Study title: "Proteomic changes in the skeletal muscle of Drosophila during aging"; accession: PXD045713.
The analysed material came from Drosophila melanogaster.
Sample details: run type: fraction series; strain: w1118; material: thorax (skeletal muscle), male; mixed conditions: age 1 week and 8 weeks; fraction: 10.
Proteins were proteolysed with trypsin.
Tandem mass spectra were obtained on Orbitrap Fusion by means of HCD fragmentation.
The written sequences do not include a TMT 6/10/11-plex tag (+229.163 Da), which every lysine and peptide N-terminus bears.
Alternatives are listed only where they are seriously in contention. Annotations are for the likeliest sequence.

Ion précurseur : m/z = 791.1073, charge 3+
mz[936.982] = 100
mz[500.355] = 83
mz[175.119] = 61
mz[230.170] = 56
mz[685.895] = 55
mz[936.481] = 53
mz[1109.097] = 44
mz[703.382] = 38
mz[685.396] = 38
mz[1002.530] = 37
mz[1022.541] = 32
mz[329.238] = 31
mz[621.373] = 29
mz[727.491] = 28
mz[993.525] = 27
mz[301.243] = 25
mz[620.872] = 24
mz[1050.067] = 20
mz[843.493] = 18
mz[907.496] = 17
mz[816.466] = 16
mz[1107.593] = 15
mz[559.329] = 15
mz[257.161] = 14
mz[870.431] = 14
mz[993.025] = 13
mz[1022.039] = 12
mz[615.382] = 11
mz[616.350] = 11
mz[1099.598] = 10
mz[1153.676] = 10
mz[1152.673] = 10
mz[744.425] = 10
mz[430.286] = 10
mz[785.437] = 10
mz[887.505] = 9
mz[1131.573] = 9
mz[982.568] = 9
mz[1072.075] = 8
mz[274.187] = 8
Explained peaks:
175.119  y1
230.170  whole tag
257.161  y2-NH3
274.187  y2
301.243  a1
329.238  b1
430.286  b2
500.355  y4
559.329  b3
615.382  y5
616.350  b4
620.872  y11++
621.373  y11++ M+1
685.396  y12++
685.895  y12++ M+1
703.382  b5
744.425  y6
785.437  precursor-NH3+++
816.466  b6
843.493  y7
887.505  b7
936.481  b16++
936.982  b16++ M+1
982.568  y8-NH3
993.025  b17++
993.525  b17++ M+1
1002.530  b8
1022.039  y19++
1131.573  b9
1152.673  y10-NH3
1153.676  y10-NH3 M+1
Sequences that fit:
  VTEGSIADEAGLRVEDIIVR [almost certain]
Modified residues: only the fixed ones; Formula: C99[13C]4H176N27[15N]O35; Theoretical neutral mass: 2370.2957 Da; Mass error: +1.8 ppm; Cleavages seen: 16 of 19; Protein: Z band alternatively spliced PDZ-motif protein 67, isoform G (Zasp67, Q9VT49); Position in protein: 34-53; Measured neutral mass: 2370.300 Da